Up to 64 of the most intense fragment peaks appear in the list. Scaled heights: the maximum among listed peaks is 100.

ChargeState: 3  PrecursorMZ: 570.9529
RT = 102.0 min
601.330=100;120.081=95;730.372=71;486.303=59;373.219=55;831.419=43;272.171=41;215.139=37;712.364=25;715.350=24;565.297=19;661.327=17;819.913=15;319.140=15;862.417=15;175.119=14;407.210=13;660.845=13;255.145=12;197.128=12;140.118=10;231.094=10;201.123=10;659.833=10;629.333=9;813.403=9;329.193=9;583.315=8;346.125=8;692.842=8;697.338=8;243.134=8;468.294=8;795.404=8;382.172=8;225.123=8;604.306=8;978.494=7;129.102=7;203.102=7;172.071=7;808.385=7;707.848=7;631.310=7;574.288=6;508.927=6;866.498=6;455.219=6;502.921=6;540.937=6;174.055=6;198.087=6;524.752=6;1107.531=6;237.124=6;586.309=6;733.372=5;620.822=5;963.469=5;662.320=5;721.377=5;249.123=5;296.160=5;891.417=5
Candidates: {"ELAK(hex)EFTEDLTPR": "90%"}
Mods: a hexose on K4 | Formula: C74H119N17O29 | Mass error: +0.5 ppm | Intensity explained: 68% | Cleavages seen: 10 of 12 | Neutral mass: 1709.837 Da
Matched peaks: 175.119 is y1; 272.171 is y2; 373.219 is y3; 486.303 is y4; 601.330 is y5; 730.372 is y6; 831.419 is y7; 978.494 is y8; 1107.531 is y9; 243.134 is b2; 255.145 is y2-NH3; 468.294 is y4-H2O; 583.315 is y5-H2O; 712.364 is y6-H2O; 813.403 is y7-H2O; 407.210 is y7-H2O++; 225.123 is b2-H2O; 296.160 is b3-H2O; 586.309 is b4-H2O; 715.350 is b5-H2O; 862.417 is b6-H2O; 963.469 is b7-H2O; 215.139 is a2; 249.123 is int. FT; 346.125 is int. TED; 120.081 is imm F

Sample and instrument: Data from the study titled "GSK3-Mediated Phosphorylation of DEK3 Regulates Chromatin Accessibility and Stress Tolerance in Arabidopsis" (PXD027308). Sample source (organism): Arabidopsis thaliana. Sample details: material: seedling nuclei; time: 10 days old; genotype: DEK3 T313D-GFP (phospho-mimic); treatment: GFP immunoprecipitation; extract: anti-GFP pull-down of cross-linked nuclear extract. Enzymatic digestion was performed using trypsin. The instrument was Q Exactive, and the fragmentation method was HCD.